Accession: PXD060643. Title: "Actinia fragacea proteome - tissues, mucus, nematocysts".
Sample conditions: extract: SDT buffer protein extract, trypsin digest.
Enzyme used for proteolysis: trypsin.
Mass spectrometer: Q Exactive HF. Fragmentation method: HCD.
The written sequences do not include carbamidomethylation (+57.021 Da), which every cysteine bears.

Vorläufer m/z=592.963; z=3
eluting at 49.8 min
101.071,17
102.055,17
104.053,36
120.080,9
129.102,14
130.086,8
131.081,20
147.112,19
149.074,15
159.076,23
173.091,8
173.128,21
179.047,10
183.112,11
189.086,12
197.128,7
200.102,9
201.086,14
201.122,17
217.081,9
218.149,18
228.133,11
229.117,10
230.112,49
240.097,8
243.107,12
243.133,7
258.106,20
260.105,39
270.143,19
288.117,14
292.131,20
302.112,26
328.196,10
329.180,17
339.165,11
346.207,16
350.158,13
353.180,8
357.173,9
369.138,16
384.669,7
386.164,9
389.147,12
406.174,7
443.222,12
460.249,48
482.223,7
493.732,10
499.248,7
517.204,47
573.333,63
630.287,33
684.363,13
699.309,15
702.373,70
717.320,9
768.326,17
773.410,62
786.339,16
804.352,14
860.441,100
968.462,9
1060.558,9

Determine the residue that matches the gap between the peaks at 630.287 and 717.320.
For a gap of 87.033, the match is serine (S), with residue mass 87.032.

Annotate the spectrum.
147.112: y1; 218.149: y2; 346.207: y3; 460.249: y4; 573.333: y5; 702.373: y6; 773.410: y7; 860.441: y8; 1060.558: y10; 260.105: b2; 389.147: b3; 517.204: b4; 630.287: b5; 717.320: b6; 804.352: b7; 129.102: y1-H2O; 130.086: y1-NH3; 201.122: y2-NH3; 328.196: y3-H2O; 329.180: y3-NH3; 443.222: y4-NH3; 684.363: y6-H2O; 699.309: b6-H2O; 786.339: b7-H2O; 131.081: int. SA-CO; 159.076: int. SA; 173.091: int. AE-CO; 200.102: int. QA; 201.086: int. AE; 228.133: int. LN; 230.112: int. QE-CO; 240.097: int. QE-H2O; 243.107: int. NQ; 243.133: int. EL; 258.106: int. QE; 288.117: int. SAE; 339.165: int. ELN-H2O; 357.173: int. ELN; 386.164: int. QEQ; 499.248: int. QEQL; 101.071: immonium Q; 102.055: immonium E; 104.053: immonium M

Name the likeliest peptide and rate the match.
MQEQLSSLSAELNQAK
How sure: firm

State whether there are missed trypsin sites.
Zero missed sites.

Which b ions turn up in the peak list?
b2, b3, b4, b5, b6 and b7.